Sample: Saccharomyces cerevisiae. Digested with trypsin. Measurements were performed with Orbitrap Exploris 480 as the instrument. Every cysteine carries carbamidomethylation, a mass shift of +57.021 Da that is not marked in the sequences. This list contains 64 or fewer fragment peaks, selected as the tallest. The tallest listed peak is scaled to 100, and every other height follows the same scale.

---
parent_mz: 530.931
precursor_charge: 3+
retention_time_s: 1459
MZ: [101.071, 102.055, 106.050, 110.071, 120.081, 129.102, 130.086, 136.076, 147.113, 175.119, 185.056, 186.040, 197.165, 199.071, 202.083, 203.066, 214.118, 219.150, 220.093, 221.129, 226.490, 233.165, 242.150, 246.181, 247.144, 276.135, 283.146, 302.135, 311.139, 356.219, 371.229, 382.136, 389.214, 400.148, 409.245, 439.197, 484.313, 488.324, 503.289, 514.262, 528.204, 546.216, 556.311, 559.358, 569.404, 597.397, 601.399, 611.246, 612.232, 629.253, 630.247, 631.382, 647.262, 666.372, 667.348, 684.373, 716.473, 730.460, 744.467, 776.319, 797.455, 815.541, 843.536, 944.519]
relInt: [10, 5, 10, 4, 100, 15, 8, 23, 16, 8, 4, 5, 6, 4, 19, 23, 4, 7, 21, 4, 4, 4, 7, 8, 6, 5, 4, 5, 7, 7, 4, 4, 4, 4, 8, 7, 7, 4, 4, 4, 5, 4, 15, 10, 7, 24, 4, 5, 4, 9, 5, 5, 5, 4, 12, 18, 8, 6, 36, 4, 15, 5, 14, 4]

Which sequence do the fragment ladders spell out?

Precursor m/z 530.931 at 3+ works out to 1589.771 Da neutral mass.

y ions read from the C-terminal end; the starting point is water plus a proton (19.018):
y1 147.113: +128.095 = K
y2 246.181: +99.068 = V
y3 409.245: +163.064 = Y
y4 556.311: +147.066 = F
y5 684.373: +128.062 = Q
y6 797.455: +113.082 = L/I
y7 944.519: +147.064 = F
Difference between MH+ and the last y ion: 646.26 = an open gap

b series (read from the N-terminus; start 1.007, a proton):
b? 546.216: +545.209 = an open gap
b? 647.262: +101.046 = T

Partial sequence: [545.209 Da]TFLQFYVK. Any L could be I.

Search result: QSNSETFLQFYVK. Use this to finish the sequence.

- QSNSE: calculated 545.208, observed 545.209
Calculated mass 1589.773 Da; observed 1589.771 Da.

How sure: 99%
Labelled peaks: y1 147.11, y2 246.18, y3 409.25, y4 556.31, y5 684.37, y6 797.46, y7 944.52, b5 546.22, b6 647.26, y1-18 129.10, y1-17 130.09, y5-17 667.35, b2-17 199.07, b4-17 400.15, b5-18 528.20, b6-18 629.25, b7-18 776.32, a1 101.07, SN internal 202.08, LQ internal 242.15, QF internal 276.14, FY-28 internal 283.15, FY internal 311.14, QFY internal 439.20, immonium E 102.06, immonium F 120.08, immonium Y 136.08